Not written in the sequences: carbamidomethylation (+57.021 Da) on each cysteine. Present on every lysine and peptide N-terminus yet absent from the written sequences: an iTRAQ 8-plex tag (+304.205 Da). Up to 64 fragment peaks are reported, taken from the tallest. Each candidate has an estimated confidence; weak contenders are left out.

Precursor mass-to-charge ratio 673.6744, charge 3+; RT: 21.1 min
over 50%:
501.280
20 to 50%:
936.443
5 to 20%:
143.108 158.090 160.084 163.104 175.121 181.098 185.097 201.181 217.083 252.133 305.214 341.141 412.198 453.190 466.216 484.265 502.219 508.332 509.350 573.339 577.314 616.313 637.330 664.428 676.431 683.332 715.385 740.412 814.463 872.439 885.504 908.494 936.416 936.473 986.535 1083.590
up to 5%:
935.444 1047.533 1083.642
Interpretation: M[+15.9949]GQPSDPTAVVDPQTR
ID confidence: 0.90
Alternative assignments: none found
Modifications: oxidation on M1
Calculated mass: 2018.0046 Da
Error: -1.6 ppm
Share of listed intensity explained: 55%
Bonds covered: 9 of 15
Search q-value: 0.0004
Taxon: Felis catus
Measured neutral mass: 2018.001 Da
Residues the ladder does not order: M1-Q3, P4-D6, P13-T15
Fragment assignments: {"y1-NH3": 158.090, "y1": 175.121, "intact tag": 305.214, "y4-NH3": 484.265, "y4": 501.280, "b3-CH4SO": 573.339, "y5": 616.313, "b3": 637.330, "y13-NH3 2+": 683.332, "y6": 715.385, "y7": 814.463, "y8": 885.504, "b6": 936.443, "y9": 986.535, "y10": 1083.590}

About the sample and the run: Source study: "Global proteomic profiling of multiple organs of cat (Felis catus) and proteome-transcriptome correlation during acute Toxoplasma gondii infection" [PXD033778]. Species of origin: Felis catus. Sample conditions: time: 7 days post-infection. Cleaved with trypsin. Spectrometer: TripleTOF 5600.